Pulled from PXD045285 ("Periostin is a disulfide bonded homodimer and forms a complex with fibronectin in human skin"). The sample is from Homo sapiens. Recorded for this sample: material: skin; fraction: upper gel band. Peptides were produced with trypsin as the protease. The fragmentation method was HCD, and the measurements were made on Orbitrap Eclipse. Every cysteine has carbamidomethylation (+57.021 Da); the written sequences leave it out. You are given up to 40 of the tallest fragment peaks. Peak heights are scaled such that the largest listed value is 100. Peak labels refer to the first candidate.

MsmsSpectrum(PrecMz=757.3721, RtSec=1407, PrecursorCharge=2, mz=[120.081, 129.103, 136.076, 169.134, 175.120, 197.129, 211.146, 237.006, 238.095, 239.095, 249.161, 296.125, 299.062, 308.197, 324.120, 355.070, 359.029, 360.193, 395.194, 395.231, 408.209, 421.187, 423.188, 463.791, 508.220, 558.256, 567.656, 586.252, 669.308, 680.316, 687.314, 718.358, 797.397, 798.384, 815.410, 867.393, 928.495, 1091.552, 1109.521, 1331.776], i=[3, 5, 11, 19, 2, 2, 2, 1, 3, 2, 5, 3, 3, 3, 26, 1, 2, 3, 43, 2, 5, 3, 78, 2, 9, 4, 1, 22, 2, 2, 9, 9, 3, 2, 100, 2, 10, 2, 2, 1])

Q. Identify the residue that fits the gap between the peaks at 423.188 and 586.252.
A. The observed gap, 163.064, agrees with the residue mass of tyrosine (Y), 163.063.

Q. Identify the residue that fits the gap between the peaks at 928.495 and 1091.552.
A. They sit 163.057 apart, and that matches tyrosine (Y) (residue mass 163.063).

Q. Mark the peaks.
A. y3 +CNK at 421.187 | y4 +S at 508.220 | y6 +PI at 718.358 | y7 +P at 815.410 | y7^2+ at 408.209 | y8 +I at 928.495 | y9 +Y at 1091.552 | b3 +[Gln->pyro-Glu]-QDP at 324.120 | b4 +V at 423.188 | b5 +Y at 586.252 | y1-H2O at 129.103 | y7-H2O at 797.397 | y7-NH3 at 798.384 | a3 at 296.125 | a4 at 395.194 | a5 at 558.256 | PV-CO internal at 169.134 | PV internal at 197.129 | IP internal at 211.146 | IPP internal at 308.197 | PVY internal at 360.193 | PPIS internal at 395.231 | PPISCN internal at 669.308 | Imm-Y at 136.076

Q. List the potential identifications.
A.
* [Gln->pyro-Glu]-QDPVYIPPISCNK - very high

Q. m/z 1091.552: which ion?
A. The identity of the m/z 1091.552 peak is y9: the last 9 residues (YIPPISCNK), charge 1+.